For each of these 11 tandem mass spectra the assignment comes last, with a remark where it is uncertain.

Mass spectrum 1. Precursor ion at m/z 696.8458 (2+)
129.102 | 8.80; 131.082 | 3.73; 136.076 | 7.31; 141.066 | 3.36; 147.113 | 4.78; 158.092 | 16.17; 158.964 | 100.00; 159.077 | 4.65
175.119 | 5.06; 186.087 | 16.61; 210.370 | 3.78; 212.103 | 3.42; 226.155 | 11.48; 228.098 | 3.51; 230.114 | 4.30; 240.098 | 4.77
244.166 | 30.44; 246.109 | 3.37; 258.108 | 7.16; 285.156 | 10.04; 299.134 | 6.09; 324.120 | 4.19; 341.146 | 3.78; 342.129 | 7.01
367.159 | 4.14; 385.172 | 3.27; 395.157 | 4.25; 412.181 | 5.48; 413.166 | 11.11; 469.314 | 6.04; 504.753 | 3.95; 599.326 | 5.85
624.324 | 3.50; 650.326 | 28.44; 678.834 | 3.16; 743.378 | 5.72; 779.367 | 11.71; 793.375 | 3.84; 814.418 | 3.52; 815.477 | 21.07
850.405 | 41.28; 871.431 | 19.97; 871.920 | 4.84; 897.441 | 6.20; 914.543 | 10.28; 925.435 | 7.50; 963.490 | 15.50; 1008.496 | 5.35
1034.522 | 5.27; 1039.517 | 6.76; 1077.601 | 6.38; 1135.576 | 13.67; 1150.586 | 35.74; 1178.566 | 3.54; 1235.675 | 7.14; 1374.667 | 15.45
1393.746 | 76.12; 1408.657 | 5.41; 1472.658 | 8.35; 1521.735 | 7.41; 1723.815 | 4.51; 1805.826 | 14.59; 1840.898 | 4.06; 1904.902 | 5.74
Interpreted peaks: y1 +R at 175.119, y5 at 650.326, y6 +E at 779.367, y7 +A at 850.405, y8 +I at 963.490, y9 +A at 1034.522, y10 +T at 1135.576, b2 +QE at 258.108, y1-NH3 at 158.092, b2-H2O at 240.098, b3-H2O at 341.146, b3-NH3 at 342.129, b4-H2O at 412.181, b4-NH3 at 413.166, a2 at 230.114, immonium Y at 136.076
Best match: QETAIAEPQSYR
Match confidence: 0.90

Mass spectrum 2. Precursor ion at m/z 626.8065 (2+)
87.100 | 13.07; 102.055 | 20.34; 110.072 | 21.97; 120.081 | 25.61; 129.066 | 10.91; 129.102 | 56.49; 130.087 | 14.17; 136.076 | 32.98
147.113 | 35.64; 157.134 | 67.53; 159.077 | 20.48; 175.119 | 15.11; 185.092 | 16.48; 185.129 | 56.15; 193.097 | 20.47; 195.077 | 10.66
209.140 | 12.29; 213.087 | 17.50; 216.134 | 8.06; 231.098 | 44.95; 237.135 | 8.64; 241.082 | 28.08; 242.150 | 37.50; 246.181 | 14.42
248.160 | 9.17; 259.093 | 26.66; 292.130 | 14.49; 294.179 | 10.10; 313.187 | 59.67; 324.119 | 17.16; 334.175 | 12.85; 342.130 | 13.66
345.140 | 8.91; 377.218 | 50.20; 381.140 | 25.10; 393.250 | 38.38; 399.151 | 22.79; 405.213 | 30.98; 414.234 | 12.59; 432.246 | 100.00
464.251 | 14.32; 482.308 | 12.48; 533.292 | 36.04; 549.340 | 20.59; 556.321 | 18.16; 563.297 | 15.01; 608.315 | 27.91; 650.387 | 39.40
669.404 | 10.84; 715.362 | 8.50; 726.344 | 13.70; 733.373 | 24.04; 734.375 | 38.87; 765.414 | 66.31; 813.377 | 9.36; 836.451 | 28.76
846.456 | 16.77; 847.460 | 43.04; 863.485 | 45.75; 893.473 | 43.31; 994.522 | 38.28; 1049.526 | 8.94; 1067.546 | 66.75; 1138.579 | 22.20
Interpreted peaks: y1 +K at 147.113, y2 +V at 246.181, y3 +F at 393.250, y5 +GV at 549.340, y6 +T at 650.387, y7 +D at 765.414, y8 +A at 836.451, y9 +G at 893.473, y10 +T at 994.522, b2 +EE at 259.093, y1-H2O at 129.102, y1-NH3 at 130.087, b2-H2O at 241.082, b3-H2O at 342.130, b4-H2O at 399.151, a1 at 102.055, a2 at 231.098, internal TGAD at 345.140, internal TGVF at 405.213, immonium F at 120.081
Best match: EETGADTGVFVK
Match confidence: 0.99

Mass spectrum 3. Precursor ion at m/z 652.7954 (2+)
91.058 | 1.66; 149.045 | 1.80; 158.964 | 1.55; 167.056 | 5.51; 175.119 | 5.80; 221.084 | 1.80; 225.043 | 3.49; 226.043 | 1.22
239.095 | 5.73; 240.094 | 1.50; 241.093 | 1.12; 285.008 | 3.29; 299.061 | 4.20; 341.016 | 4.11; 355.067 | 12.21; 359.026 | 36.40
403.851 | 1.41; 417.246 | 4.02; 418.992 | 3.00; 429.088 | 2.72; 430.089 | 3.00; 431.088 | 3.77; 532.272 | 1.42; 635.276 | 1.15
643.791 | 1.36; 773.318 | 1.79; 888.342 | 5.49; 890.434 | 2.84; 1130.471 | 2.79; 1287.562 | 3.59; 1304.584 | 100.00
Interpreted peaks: y1 +R at 175.119, y3 +IE at 417.246, y4 +D at 532.272, y7 +SRD at 890.434, b9 at 773.318, b10 +D at 888.342, b12 +IE at 1130.471, prec-H2O++ at 643.791, prec at 1304.584
Best match: GGGGGESRDDIER
Match confidence: 0.85

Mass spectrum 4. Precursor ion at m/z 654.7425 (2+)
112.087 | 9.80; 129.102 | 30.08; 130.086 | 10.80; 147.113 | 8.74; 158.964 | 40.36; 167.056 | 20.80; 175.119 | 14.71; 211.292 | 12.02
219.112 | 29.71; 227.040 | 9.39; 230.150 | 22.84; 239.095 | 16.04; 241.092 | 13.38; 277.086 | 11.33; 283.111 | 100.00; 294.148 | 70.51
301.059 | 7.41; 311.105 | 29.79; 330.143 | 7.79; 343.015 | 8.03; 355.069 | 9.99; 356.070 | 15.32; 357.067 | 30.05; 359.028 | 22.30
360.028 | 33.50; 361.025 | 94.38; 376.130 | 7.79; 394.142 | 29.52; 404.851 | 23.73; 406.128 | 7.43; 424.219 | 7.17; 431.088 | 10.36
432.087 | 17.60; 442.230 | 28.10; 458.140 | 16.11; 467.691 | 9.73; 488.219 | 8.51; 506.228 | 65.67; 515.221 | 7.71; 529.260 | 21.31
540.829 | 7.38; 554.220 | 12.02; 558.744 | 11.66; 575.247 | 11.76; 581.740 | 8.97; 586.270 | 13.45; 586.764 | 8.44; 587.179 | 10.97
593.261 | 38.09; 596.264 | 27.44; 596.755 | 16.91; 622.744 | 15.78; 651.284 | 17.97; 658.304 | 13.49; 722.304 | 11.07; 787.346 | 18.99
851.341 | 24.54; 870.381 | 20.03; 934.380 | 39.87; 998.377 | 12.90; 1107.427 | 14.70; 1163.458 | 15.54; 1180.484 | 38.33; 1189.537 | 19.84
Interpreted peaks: y1 +K at 147.113, y2 +M[Oxidation] at 294.148, y4 +PD at 506.228, y5 +S at 593.261, y6 +E at 722.304, y7 +E at 851.341, b3 +MYM[Dioxidation] at 458.140, b4 +E at 587.179, y1-H2O at 129.102, y1-NH3 at 130.086, y2-CH4SO at 230.150, y4-CH4SO at 442.230, y4-H2O at 488.219, y5-CH4SO at 529.260, y5-H2O at 575.247, y6-CH4SO at 658.304, y7-CH4SO at 787.346, prec-CH4SO++ at 622.744
Best match: MYM[Dioxidation]EESPDM[Oxidation]K
Match confidence: 0.70
Alternative assignments: M[Dioxidation]YMEESPDM[Oxidation]K, probability 0.15

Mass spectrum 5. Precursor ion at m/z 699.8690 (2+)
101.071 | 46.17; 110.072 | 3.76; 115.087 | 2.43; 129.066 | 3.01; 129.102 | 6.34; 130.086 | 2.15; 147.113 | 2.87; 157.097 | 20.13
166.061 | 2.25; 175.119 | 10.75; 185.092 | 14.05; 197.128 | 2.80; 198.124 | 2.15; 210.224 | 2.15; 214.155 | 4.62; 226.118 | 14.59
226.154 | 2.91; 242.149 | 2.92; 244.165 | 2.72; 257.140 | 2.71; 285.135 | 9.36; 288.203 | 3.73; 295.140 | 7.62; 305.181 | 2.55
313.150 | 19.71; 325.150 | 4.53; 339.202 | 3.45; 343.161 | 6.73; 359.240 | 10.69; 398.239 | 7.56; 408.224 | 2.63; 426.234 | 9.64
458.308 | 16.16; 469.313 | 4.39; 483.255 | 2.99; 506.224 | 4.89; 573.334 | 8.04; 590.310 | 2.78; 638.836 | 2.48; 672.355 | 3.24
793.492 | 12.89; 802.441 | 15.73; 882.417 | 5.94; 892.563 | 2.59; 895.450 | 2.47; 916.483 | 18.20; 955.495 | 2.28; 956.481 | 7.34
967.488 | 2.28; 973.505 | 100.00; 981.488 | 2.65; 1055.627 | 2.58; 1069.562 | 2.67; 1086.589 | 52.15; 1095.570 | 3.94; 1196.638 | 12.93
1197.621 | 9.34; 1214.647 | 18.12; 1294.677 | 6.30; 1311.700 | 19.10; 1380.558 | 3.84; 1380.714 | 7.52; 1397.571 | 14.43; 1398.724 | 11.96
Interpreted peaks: y1 +R at 175.119, y2 +L at 288.203, y3 +A at 359.240, y4 +V at 458.308, y5 +D at 573.334, y7 +TQ at 802.441, y8 +N at 916.483, y9 +G at 973.505, y10 +L at 1086.589, y11 +Q at 1214.647, y12 +P at 1311.700, b2 +SP at 185.092, b3 +Q at 313.150, b4 +L at 426.234, b5 +G at 483.255, y9-H2O at 955.495, y9-NH3 at 956.481, y10-NH3 at 1069.562, y11-H2O at 1196.638, y11-NH3 at 1197.621, y12-NH3 at 1294.677, b3-H2O at 295.140, b4-H2O at 408.224, a2 at 157.097, a4 at 398.239, prec at 1398.724, internal PQ-CO at 198.124, internal QL-CO at 214.155, internal PQ at 226.118, internal QL at 242.149, internal PQL at 339.202, internal QDV at 343.161, immonium Q at 101.071
Best match: SPQLGNTQDVALR
Match confidence: 0.99

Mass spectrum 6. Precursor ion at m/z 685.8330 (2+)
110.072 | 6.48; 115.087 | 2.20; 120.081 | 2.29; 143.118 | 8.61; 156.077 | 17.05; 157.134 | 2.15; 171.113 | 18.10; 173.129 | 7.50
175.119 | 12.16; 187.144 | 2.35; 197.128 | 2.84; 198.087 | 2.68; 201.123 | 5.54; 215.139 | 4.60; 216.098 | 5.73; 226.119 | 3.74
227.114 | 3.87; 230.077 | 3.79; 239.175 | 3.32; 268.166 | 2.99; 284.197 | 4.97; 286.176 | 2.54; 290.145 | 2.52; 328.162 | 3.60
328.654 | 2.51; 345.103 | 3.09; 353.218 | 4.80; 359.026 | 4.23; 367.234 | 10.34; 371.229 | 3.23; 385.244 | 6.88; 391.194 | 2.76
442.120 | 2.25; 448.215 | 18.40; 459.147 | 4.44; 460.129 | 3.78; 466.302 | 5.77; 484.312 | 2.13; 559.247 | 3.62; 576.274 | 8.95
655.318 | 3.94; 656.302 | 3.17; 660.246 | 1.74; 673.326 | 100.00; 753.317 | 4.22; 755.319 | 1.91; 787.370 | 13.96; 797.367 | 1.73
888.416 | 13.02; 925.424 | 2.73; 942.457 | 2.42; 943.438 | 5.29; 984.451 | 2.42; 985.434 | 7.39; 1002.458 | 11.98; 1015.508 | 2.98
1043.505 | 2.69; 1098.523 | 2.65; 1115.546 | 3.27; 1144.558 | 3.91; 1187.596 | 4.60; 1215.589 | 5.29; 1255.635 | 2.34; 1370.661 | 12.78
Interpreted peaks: y1 +H at 156.077, y2 +A at 227.114, y3 +T at 328.162, y11 at 1255.635, b7 at 797.367, b9 +FV at 1043.505, b10 +T at 1144.558, b11 +A at 1215.589, a9 at 1015.508, a11 at 1187.596, prec at 1370.661, immonium H at 110.072, immonium F at 120.081
Best match: DRWPGGQFVTAH
Match confidence: 0.70

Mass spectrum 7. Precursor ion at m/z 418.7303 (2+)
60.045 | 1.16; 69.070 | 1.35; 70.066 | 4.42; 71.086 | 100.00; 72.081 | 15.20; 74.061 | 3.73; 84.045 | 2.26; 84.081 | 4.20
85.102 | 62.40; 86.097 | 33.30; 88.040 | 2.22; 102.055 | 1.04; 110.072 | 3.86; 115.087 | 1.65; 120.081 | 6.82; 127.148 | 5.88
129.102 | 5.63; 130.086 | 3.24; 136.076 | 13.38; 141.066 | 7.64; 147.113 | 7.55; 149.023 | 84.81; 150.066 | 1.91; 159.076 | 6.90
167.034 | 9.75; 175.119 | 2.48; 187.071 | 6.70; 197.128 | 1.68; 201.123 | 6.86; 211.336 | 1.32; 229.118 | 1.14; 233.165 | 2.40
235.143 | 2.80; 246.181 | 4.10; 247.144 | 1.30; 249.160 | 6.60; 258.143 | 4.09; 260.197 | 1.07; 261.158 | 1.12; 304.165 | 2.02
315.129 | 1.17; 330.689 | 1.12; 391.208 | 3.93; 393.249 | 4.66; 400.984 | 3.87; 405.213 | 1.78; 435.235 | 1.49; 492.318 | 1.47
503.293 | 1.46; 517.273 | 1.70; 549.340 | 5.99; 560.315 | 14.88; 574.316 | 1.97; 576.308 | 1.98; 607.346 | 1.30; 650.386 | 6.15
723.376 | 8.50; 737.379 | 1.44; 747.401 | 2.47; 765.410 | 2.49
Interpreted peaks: y1 +K at 147.113, y2 +V at 246.181, y3 +F at 393.249, y4 +V at 492.318, y5 +G at 549.340, y6 +T at 650.386, y7 +D at 765.410, b2 +AD at 187.071, y1-H2O at 129.102, y1-NH3 at 130.086, y7-H2O at 747.401, a2 at 159.076, immonium V at 72.081, immonium T at 74.061, immonium K-NH3 at 84.081, immonium D at 88.040, immonium F at 120.081
Best match: ADTGVFVK
Match confidence: 0.90

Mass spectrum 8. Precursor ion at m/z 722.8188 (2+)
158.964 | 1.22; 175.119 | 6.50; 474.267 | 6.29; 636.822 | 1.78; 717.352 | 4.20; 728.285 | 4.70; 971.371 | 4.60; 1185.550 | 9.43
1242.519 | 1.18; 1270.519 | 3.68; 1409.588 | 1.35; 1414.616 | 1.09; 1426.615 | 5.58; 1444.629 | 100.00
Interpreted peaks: y1 +R at 175.119, y4 +VAE at 474.267, y6 +QD at 717.352, y10 at 1185.550, b7 at 728.285, b9 +QD at 971.371, b12 +VAE at 1270.519, a12 at 1242.519, prec at 1444.629
Best match: GSDFLADQDVAER and a sodium ion in place of a proton (+21.982 Da), position not fixed by the fragments
Match confidence: 0.40

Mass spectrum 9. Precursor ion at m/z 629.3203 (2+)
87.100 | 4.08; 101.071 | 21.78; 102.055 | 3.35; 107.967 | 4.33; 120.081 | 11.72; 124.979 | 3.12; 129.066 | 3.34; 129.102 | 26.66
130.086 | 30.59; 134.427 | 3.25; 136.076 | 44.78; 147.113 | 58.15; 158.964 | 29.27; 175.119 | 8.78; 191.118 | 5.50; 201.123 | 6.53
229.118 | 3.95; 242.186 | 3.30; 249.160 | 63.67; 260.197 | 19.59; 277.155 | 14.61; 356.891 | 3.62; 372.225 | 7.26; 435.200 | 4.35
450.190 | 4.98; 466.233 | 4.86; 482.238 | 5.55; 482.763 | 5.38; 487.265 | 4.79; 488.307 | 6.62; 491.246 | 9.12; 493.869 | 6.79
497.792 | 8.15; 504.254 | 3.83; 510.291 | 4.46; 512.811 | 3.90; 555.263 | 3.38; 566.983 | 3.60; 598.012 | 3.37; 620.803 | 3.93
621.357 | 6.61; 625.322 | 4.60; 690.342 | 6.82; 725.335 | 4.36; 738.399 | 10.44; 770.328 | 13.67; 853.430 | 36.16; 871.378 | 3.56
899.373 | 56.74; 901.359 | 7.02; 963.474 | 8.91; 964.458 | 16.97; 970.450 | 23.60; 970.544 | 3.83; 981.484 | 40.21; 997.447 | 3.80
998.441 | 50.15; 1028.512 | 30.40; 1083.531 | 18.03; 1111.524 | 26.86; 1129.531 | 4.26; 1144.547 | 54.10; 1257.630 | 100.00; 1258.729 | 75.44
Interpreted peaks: y1 +K at 147.113, y2 +I at 260.197, y4 +EV at 488.307, y5 +D[Cation:Na] at 625.322, y6 +I at 738.399, y7 +D at 853.430, y8 +Q at 981.484, y8++ at 491.246, y9 +Y at 1144.547, b2 +LY at 277.155, b6 at 770.328, b7 +E at 899.373, b8 +V at 998.441, b9 +I at 1111.524, y1-H2O at 129.102, y1-NH3 at 130.086, y2-H2O at 242.186, y8-H2O at 963.474, y8-NH3 at 964.458, y8-H2O++ at 482.238, a2 at 249.160, a7 at 871.378, a8 at 970.450, a9 at 1083.531, prec-NH3++ at 620.803, prec at 1257.630, internal DI-CO at 201.123, internal DI at 229.118, immonium Q at 101.071, immonium E at 102.055, immonium Y at 136.076
Best match: LYQDIDEVIK + a sodium ion in place of a proton (+21.982 Da) (site open)
Match confidence: 0.90

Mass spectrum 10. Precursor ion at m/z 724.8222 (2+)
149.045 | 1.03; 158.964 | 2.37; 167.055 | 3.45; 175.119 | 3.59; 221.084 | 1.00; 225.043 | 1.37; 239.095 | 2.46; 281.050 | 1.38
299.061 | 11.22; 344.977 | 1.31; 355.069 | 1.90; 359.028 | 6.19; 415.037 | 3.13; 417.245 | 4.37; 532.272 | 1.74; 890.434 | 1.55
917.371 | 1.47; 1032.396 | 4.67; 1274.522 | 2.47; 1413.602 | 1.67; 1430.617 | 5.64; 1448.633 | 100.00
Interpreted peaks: y1 +R at 175.119, y3 +IE at 417.245, y4 +D at 532.272, y7 +SRD at 890.434, b11 at 917.371, b12 +D at 1032.396, b14 +IE at 1274.522, prec at 1448.633
Best match: GSGGGGGESRDDIER
Match confidence: 0.90

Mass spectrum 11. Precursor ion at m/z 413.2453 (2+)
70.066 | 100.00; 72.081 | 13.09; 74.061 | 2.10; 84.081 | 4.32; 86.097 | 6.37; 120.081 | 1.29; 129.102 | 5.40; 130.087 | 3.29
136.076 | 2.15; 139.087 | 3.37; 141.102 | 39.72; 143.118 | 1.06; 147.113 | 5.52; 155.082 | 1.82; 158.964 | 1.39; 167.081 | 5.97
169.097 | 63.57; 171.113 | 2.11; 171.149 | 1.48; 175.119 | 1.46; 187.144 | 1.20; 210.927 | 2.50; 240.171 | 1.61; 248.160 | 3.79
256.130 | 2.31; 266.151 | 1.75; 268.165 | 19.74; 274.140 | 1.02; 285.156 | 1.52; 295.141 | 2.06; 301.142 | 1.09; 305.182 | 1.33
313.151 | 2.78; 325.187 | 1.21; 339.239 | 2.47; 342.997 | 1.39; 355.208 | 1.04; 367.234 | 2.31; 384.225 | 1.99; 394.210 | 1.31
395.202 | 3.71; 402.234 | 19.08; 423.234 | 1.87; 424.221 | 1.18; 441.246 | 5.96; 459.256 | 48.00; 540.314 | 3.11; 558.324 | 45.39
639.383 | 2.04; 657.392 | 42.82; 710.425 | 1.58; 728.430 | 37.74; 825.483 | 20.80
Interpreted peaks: y1 +K at 147.113, y2 +T at 248.160, y3 +G at 305.182, y4 +P at 402.234, y5 +G at 459.256, y6 +V at 558.324, y7 +V at 657.392, y8 +A at 728.430, b2 +PA at 169.097, b3 +V at 268.165, b4 +V at 367.234, y1-H2O at 129.102, y1-NH3 at 130.087, y4-H2O at 384.225, y5-H2O at 441.246, y6-H2O at 540.314, y7-H2O at 639.383, y8-H2O at 710.425, a2 at 141.102, a3 at 240.171, a4 at 339.239, prec at 825.483, internal AV-CO at 143.118, internal GP at 155.082, internal AV at 171.113, internal PGT at 256.130, internal GPGT at 313.151, immonium P at 70.066, immonium V at 72.081, immonium T at 74.061, immonium K-NH3 at 84.081
Best match: PAVVGPGTK
Match confidence: 0.99

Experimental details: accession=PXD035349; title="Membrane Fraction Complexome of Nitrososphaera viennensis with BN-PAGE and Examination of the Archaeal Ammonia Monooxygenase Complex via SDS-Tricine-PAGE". Source species: Nitrososphaera viennensis EN76. Protein digestion was performed with trypsin. Measured on Q Exactive HF. These are deconvoluted peaks, so an ion of higher charge, the precursor included, can appear at its 1+ m/z.